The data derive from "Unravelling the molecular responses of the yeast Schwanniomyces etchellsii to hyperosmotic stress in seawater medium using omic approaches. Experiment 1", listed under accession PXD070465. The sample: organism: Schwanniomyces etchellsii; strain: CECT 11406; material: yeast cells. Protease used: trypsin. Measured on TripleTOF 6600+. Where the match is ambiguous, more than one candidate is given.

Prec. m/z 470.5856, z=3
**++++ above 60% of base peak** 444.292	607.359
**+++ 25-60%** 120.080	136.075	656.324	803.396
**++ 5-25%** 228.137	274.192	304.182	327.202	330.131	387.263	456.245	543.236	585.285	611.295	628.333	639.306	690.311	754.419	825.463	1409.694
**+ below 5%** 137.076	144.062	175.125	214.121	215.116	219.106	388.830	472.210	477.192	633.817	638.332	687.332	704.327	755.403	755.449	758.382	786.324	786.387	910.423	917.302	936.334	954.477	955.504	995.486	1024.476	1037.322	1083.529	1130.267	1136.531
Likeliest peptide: INVEEAFYGLVR
Certainty: near certain
Formula: C65H100N16O19
Theoretical neutral mass: 1408.7351 Da
Share of listed intensity explained: 77%
Bonds covered: 8 of 11
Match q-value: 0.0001
Neutral mass: 1408.735 Da
Residues whose order the peaks leave open: I1-N2, G9-L10, V11-R12
Peak annotations: 274.192 -> y_2; 444.292 -> y_4; 607.359 -> y_5; 304.182 -> y_5++; 754.419 -> y_6; 825.463 -> y_7; 1083.529 -> y_9; 228.137 -> b_2; 327.202 -> b_3; 456.245 -> b_4; 585.285 -> b_5; 656.324 -> b_6; 803.396 -> b_7; 639.306 -> b_6-NH3; 628.333 -> a_6; 330.131 -> EEA internal; 120.080 -> imm. F; 136.075 -> imm. Y; 137.076 -> imm. Y iso1